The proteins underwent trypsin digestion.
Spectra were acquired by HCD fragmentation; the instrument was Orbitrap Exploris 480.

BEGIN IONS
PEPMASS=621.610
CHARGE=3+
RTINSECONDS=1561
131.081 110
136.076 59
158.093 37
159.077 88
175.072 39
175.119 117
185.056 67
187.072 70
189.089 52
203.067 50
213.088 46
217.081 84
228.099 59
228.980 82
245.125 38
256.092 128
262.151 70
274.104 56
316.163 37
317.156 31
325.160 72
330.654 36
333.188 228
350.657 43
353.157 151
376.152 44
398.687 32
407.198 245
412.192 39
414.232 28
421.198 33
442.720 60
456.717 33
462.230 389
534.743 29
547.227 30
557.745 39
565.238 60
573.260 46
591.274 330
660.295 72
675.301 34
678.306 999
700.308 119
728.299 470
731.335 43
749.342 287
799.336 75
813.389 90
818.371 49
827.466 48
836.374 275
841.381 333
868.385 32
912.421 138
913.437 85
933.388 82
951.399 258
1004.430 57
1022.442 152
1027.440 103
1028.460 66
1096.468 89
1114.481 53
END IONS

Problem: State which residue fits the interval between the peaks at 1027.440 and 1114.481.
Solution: The difference is 87.041, which corresponds to serine (S), residue mass 87.032.

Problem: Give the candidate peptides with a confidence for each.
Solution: GTGHPDYIADSASEEASR (confidence 99%)

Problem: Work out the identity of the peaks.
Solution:
175.119,y1 +R
262.151,y2 +S
333.188,y3 +A
462.230,y4 +E
591.274,y5 +E
678.306,y6 +S
749.342,y7 +A
836.374,y8 +S
951.399,y9 +D
1022.442,y10 +A
159.077,b2 +GT
353.157,b4 +GH
565.238,b6 +PD
728.299,b7 +Y
841.381,b8 +I
421.198,b8++
912.421,b9 +A
456.717,b9++
1027.440,b10 +D
1114.481,b11 +S
557.745,b11++
158.093,y1-NH3
245.125,y2-NH3
316.163,y3-NH3
573.260,y5-H2O
660.295,y6-H2O
330.654,y6-H2O++
731.335,y7-H2O
818.371,y8-H2O
933.388,y9-H2O
1004.430,y10-H2O
547.227,b6-H2O
412.192,b8-H2O++
1096.468,b11-H2O
131.081,a2
325.160,a4
700.308,a7
813.389,a8
175.072,int. DS-CO
185.056,int. DS-H2O
187.072,int. AD
189.089,int. SE-CO
203.067,int. DS
213.088,int. PD
217.081,int. SE
256.092,int. ADS-H2O
274.104,int. ADS
376.152,int. PDY
675.301,int. PDYIAD
136.076,immonium Y

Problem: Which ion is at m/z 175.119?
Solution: Peak at m/z 175.119, assigned y1: the last residue (R), charge 1+.